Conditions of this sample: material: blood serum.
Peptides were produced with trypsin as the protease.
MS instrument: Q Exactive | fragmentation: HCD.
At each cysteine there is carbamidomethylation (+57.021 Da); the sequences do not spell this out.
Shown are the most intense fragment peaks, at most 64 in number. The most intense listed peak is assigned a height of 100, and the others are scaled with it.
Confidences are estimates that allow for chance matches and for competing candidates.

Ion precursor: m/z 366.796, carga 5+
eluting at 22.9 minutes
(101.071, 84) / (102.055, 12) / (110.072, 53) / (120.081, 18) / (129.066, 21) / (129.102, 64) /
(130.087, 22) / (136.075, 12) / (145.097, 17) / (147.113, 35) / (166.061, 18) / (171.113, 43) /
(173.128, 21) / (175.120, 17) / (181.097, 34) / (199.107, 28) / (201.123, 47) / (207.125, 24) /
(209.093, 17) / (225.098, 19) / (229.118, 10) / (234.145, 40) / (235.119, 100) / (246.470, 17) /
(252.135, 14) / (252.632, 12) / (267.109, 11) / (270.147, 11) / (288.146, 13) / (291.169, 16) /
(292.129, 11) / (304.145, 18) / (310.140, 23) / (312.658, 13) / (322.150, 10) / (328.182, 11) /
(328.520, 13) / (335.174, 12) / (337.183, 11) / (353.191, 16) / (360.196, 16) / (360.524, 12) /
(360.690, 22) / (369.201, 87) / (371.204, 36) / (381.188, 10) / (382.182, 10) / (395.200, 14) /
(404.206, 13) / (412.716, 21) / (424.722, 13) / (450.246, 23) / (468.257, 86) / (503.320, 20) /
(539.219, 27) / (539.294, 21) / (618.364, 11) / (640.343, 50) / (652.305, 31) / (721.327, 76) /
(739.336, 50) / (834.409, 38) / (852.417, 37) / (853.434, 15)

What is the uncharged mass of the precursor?
1828.944 Da, found by subtracting 1.00728 from the m/z and multiplying the difference by 5.

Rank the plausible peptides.
SGQHELSLIQPTAPHSK - 99%

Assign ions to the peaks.
235.119 int. PH, 369.201 y7++, 468.257 y4+, 101.071 Q immonium, 721.327 b7-H2O+, 129.102 y1-H2O+, 110.072 H immonium, 739.336 b7+, 640.343 y6+, 201.123 int. LS, 171.113 int. PT-CO, 234.145 y2+, 834.409 b8-H2O+, 852.417 b8+, 371.204 y3+, 147.113 y1+, 181.097 int. PT-H2O, 652.305 b6+, 199.107 int. PT, 539.219 b5+, 207.125 int. PH-CO, 450.246 y4-H2O+, 360.690 y7-NH3++, 130.087 y1-NH3+, 539.294 y5+, 173.128 int. LS-CO, 225.098 int. HS, 246.470 y7+++, 360.196 y7-H2O++, 353.191 y3-H2O+, 102.055 E immonium, 267.109 int. HE, 270.147 y5++, 322.150 int. PHS

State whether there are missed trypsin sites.
Zero.